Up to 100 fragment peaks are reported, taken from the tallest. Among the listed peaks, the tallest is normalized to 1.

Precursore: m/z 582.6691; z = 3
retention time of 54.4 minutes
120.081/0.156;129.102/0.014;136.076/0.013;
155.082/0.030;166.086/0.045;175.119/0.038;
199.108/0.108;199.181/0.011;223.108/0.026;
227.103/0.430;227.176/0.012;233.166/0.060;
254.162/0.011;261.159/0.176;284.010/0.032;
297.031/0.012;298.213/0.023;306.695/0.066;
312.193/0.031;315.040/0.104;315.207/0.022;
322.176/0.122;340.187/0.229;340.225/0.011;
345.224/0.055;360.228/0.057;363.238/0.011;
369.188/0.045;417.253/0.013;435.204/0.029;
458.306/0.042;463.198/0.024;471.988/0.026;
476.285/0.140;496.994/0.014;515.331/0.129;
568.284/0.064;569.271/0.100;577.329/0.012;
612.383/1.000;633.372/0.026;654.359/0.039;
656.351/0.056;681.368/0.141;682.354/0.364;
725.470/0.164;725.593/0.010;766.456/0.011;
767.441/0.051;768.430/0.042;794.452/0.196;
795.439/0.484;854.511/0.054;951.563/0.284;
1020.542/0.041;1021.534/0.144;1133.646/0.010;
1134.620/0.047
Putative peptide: RPDQ[Deamidated]ALLPELPGLGLR
Confidence in the match: 99%
Also possible: none
Modifications: deamidation on Q4
Monoisotopic mass: 1744.9836 Da
Mass error: +1.1 ppm
Intensity explained: 74%
Protein match: Agouti-related protein (AGRP, O00253)
Organism: Homo sapiens
Residues whose order the peaks leave open: R1-P2, Q4-A5, G14-L15
Fragment ions:
* 155.082 = internal PG
* 175.119 = y1
* 199.108 = internal PE-CO
* 199.181 = internal LL-CO
* 227.103 = internal PE
* 227.176 = internal LL
* 254.162 = b2
* 298.213 = internal ALL
* 306.695 = y6^2
* 322.176 = internal LPE-H2O
* 340.187 = internal LPE
* 345.224 = y3
* 363.238 = y7^2
* 369.188 = b3
* 458.306 = y4
* 476.285 = y9^2
* 515.331 = y5
* 569.271 = b5
* 612.383 = y6
* 654.359 = a6
* 682.354 = b6
* 725.470 = y7
* 767.441 = a7
* 795.439 = b7
* 854.511 = y8
* 951.563 = y9
* 1021.534 = b9
* 1134.620 = b10

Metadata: The sample under study is from Homo sapiens. Protease for the digest: trypsin. The peptide ions were fragmented by HCD.